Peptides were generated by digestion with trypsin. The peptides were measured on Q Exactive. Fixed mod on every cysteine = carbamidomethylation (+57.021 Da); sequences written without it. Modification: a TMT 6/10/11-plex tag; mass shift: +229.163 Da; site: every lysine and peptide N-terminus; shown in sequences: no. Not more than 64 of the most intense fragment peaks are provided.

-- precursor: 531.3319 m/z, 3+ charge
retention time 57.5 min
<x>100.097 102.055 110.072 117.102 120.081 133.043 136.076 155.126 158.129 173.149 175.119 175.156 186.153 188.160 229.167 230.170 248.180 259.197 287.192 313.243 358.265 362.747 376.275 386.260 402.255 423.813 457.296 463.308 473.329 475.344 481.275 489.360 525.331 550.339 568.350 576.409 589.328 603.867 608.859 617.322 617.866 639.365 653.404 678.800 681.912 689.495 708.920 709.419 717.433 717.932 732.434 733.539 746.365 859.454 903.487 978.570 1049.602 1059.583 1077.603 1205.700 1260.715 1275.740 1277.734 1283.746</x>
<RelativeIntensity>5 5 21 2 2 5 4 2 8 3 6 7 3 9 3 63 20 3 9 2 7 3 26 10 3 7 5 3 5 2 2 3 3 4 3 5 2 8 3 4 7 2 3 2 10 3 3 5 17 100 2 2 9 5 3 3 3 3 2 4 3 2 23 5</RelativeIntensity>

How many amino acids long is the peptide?
The peptide is 8 residues long.

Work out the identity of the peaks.
376.275 is y1, 733.539 is y2, 423.813 is y3++, 568.350 is y5++, 603.867 is y6++, 653.404 is y7++, 287.192 is b1, 386.260 is b2, 457.296 is b3, 617.322 is b4, 746.365 is b5, 859.454 is b6, 608.859 is b7++, 259.197 is a1, 358.265 is a2, 589.328 is a4, 525.331 is p-H2O+++, 102.055 is imm E, 133.043 is imm C(cam), 230.170 is cleaved tag

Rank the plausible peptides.
GVACEIKK - 99%

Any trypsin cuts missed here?
1, on the C-terminal side of K7.

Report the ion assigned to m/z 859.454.
m/z 859.454 is identified as b6, representing the first 6 residues (GVACEI), charge 1+.

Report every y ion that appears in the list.
y1, y2, y3, y5, y6 and y7.

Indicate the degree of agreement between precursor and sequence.
The m/z calculates to 531.3318, so the error is +0.2 ppm.